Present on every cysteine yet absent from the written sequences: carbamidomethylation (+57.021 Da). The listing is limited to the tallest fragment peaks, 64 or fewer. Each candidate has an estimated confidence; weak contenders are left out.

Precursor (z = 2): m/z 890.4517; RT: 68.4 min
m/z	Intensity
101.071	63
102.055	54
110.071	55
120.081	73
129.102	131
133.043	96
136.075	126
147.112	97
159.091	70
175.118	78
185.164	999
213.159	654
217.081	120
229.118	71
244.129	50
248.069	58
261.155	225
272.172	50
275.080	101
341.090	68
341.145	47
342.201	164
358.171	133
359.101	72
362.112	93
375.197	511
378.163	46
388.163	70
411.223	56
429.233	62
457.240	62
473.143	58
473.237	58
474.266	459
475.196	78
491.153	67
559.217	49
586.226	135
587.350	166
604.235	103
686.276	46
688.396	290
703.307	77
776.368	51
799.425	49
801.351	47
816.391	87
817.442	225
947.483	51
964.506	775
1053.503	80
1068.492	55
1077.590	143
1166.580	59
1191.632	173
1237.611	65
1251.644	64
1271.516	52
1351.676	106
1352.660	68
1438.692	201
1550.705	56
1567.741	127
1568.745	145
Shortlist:
#1 LVESCNIFETIVNNK	0.99
Mods: only the fixed ones
Molecular formula: C77H126N20O26S
Calculated mass: 1778.8873 Da
Precursor error: +0.9 ppm
Explained intensity: 81%
Cleavages seen: 13 of 14
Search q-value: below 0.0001
Neutral mass: 1778.889 Da
Order not fixed by the main ion series: L1-V2
Interpreted peaks: Imm-E (102.055), Imm-F (120.081), y1-H2O (129.102), Imm-C(cam) (133.043), y1 (147.112), a2 (185.164), b2 (213.159), int. ES (217.081), int. VE (229.118), y2-NH3 (244.129), int. SC (248.069), y2 (261.155), int. CN (275.080), b3 (342.201), y3-NH3 (358.171), int. SCN (362.112), y3 (375.197), int. FET (378.163), int. CNI (388.163), b4-H2O (411.223), b4 (429.233), y4-NH3 (457.240), y4 (474.266), int. SCNI (475.196), int. ESCN (491.153), y5 (587.350), b6-NH3 (686.276), y6 (688.396), b6 (703.307), y7-H2O (799.425), b7 (816.391), y7 (817.442), y8-NH3 (947.483), y8 (964.506), y9 (1077.590), y10 (1191.632), y12 (1438.692), y13-NH3 (1550.705), y13 (1567.741), y13+i (1568.745)

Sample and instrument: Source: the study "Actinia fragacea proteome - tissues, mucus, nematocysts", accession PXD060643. Species: Actinia fragacea. Experimental condition: material: nematocysts; extract: SDT buffer protein extract, trypsin digest. Proteins were digested with trypsin. The data come from Q Exactive HF.